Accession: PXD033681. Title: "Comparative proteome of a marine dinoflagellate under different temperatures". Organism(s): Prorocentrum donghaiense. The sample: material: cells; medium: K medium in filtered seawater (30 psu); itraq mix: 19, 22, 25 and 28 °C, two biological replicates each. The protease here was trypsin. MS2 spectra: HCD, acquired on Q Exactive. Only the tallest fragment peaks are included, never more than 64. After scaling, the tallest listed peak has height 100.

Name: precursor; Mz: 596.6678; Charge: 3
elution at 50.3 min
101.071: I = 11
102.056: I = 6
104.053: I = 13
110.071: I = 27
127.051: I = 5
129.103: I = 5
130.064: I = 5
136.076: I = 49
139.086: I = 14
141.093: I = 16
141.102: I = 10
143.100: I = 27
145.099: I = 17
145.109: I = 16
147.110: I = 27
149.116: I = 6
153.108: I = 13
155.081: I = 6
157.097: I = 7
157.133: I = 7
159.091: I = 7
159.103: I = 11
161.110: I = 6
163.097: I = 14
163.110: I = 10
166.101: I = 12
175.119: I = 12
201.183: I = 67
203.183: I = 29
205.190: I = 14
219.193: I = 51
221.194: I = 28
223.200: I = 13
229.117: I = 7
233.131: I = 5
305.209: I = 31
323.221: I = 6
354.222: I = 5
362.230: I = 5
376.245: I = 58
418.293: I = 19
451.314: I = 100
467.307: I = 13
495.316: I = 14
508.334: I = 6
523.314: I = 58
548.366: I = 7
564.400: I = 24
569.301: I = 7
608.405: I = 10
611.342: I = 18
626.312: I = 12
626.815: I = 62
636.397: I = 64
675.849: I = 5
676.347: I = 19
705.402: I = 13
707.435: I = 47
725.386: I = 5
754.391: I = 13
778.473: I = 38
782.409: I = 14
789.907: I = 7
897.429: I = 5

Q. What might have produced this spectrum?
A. [iTRAQ8plex]-AFLAALDGNC[Carbamidomethyl]K[iTRAQ8plex]
P(correct): 0.99
Competing matches: none

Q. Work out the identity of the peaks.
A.
451.314 → y1
636.397 → b3
523.314 → b2
376.245 → b1
707.435 → b4
778.473 → b5
305.209 → intact tag
611.342 → y2
495.316 → a2
782.409 → y4
608.405 → a3
897.429 → y5
725.386 → y3

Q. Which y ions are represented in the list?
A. y1, y2, y3, y4 and y5.

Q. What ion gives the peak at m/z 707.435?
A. The ion b4 accounts for m/z 707.435: the first 4 residues (AFLA), charge 1+.

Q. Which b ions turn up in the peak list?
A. b1, b2, b3, b4 and b5.